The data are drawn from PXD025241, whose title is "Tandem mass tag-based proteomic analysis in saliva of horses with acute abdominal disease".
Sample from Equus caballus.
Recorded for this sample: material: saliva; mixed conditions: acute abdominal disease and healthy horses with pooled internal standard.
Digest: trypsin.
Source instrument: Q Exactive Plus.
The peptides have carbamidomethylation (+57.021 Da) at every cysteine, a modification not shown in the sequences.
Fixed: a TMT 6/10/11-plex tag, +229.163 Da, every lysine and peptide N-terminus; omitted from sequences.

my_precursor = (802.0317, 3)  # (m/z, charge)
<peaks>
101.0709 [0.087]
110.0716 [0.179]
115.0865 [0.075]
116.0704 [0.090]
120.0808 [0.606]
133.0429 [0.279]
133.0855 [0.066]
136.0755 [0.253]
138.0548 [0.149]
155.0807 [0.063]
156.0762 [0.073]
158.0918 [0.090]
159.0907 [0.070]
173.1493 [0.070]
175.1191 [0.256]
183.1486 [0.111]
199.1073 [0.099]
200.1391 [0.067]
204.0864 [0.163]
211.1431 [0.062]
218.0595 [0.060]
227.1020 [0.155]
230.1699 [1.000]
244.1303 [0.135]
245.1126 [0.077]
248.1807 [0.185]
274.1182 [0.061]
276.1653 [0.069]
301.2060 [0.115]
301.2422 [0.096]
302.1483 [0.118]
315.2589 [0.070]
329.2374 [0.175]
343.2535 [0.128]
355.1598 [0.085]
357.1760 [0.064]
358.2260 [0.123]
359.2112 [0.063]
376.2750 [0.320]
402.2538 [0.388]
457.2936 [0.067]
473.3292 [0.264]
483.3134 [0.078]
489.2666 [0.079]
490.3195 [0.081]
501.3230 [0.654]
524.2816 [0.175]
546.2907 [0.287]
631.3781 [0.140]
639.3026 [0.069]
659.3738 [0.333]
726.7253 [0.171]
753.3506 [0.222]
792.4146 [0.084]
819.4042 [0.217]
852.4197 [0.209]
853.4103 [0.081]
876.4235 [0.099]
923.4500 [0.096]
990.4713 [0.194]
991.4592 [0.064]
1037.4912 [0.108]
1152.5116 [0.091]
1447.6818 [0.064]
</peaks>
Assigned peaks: 175.1191 y1 +R | 276.1653 y2 +T | 524.2816 y4 +FT | 639.3026 y5 +D | 753.3506 y6 +N | 852.4197 y7 +V | 923.4500 y8 +A | 1037.4912 y9 +N | 1152.5116 y10 +D | 329.2374 b1 +V | 489.2666 b2 +C | 546.2907 b3 +G | 659.3738 b4 +L | 819.4042 b5 +C | 876.4235 b6 +G | 990.4713 b7 +N | 158.0918 y1-NH3 | 301.2422 a1 | 631.3781 a4 | 120.0808 immonium F | 133.0429 immonium C(cam) | 230.1699 tag ion
Hits:
* VCGLCGNFDDNAVNDFTTR, 99%
Modified residues: only the fixed ones
Calculated mass: 2403.0786 Da
Error: -2.2 ppm
Matched intensity: 47%
Organism: Equus caballus
Observed mass: 2403.073 Da